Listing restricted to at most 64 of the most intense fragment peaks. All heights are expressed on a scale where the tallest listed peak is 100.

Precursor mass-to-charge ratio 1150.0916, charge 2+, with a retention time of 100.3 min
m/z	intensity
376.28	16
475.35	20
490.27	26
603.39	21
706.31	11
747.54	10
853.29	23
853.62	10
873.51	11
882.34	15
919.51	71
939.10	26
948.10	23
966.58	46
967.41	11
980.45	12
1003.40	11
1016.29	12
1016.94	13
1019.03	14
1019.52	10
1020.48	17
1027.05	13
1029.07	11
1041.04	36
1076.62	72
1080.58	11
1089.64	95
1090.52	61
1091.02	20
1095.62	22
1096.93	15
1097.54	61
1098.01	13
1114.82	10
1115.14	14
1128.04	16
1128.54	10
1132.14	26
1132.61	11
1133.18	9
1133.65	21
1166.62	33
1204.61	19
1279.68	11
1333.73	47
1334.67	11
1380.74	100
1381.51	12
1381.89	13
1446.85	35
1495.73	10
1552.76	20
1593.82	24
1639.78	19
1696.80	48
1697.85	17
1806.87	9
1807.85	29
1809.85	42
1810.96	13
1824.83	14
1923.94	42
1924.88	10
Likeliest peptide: [+304.2071]-AVQGSGDTLAELFTDLDSR, 99%
Molecular formula: C92[13C]7H160N24[15N]2O36
Monoisotopic mass: 2298.1664 Da
Error: +1.0 ppm
Cleavages seen: 14 of 18
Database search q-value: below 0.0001
Measured neutral mass: 2298.169 Da
Stretches of unproven order: T14-D15, L16-R19
Fragment matches:
| m/z | ion |
|---|---|
| 376.28 | b1 |
| 475.35 | b2 |
| 490.27 | y4 |
| 603.39 | b3 |
| 706.31 | y6 |
| 747.54 | b5 |
| 853.29 | y7 |
| 919.51 | b7 |
| 966.58 | y8 |
| 967.41 | y8 isotope |
| 1003.40 | b8-NH3 |
| 1020.48 | b8 |
| 1095.62 | y9 |
| 1133.65 | b9 |
| 1166.62 | y10 |
| 1204.61 | b10 |
| 1279.68 | y11 |
| 1333.73 | b11 |
| 1334.67 | b11 isotope |
| 1380.74 | y12 |
| 1446.85 | b12 |
| 1495.73 | y13 |
| 1552.76 | y14 |
| 1593.82 | b13 |
| 1639.78 | y15 |
| 1696.80 | y16 |
| 1697.85 | y16 isotope |
| 1806.87 | y17-H2O |
| 1807.85 | y17-NH3 |
| 1809.85 | b15 |
| 1810.96 | b15 isotope |
| 1824.83 | y17 |
| 1923.94 | y18 |
| 1924.88 | y18 isotope |

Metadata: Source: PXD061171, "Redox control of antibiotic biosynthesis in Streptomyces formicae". Derived from Streptomyces formicae. Experimental condition: material: whole-cell biomass; medium: SFM agar; time: 5 days growth. The protease here was trypsin. MS2 spectra: CID, acquired on Orbitrap Eclipse. Fragment m/z values are accurate only to about 0.5.